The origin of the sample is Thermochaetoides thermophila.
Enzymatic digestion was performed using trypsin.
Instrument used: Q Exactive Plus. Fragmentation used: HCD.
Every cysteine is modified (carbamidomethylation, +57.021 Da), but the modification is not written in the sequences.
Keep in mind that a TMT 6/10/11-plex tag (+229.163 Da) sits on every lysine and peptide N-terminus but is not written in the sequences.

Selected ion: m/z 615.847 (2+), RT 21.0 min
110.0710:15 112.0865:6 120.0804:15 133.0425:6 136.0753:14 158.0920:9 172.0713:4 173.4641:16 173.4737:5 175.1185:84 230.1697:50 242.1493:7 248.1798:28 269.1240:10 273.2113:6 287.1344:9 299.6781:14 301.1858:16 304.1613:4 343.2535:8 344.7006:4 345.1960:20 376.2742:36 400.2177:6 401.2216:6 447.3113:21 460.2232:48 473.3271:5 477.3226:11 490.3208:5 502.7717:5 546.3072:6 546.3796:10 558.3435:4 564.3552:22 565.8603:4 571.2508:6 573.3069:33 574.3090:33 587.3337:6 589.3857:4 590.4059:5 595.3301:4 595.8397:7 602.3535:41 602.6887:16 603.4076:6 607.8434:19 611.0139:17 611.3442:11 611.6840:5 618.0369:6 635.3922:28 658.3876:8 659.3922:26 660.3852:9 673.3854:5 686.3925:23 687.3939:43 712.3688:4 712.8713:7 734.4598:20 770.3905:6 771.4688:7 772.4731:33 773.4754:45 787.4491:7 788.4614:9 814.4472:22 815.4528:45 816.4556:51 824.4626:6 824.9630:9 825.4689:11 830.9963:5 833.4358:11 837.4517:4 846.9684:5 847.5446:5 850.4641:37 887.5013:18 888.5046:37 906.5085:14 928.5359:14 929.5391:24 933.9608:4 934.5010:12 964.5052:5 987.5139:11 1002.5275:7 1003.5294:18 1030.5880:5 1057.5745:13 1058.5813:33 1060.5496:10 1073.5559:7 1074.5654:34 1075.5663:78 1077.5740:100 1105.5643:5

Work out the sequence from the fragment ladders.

A precursor at m/z 615.847 with charge 2+ means a neutral mass of 1229.679 Da.

From a start of water plus a proton (19.018), the y ions read from the C-terminal end:
y1 175.1185: +156.1007 = R
y2 304.1613: +129.0428 = E
y? 658.3876: +354.2263 = residues left unassigned
y? 771.4688: +113.0812 = L/I
MH+ - last y ion: 459.22 = maybe D + D, after taking off the terminal +229.16

b series, read from the N-terminus, beginning at a proton (1.007):
b1 345.1960: +344.1887 = D with the terminal +229.16
b2 460.2232: +115.0272 = D
b3 573.3069: +113.0837 = L/I
b4 686.3925: +113.0856 = L/I
b5 814.4472: +128.0547 = Q
From the final b ion to the full peptide (MH+, water subtracted): 398.23 = residues left unassigned

Joining the ladders at b 814.4472 and y 304.1613: 113.09 = L/I

Answer: the peptide is DDIIQLER, with calculated mass 1229.682 Da. The ladders do not distinguish L from I.

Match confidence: 0.99
Identified fragments:
y1 175.1185
tag ion 230.1697
b2 460.2232
b3 573.3069
b4 686.3925
b5 814.4472
b1 345.1960
y2-NH3 287.1344
y1-NH3 158.0920
y5 658.3876
y6 771.4688
imm. R-NH3 112.0865
y3-NH3 400.2177
y2 304.1613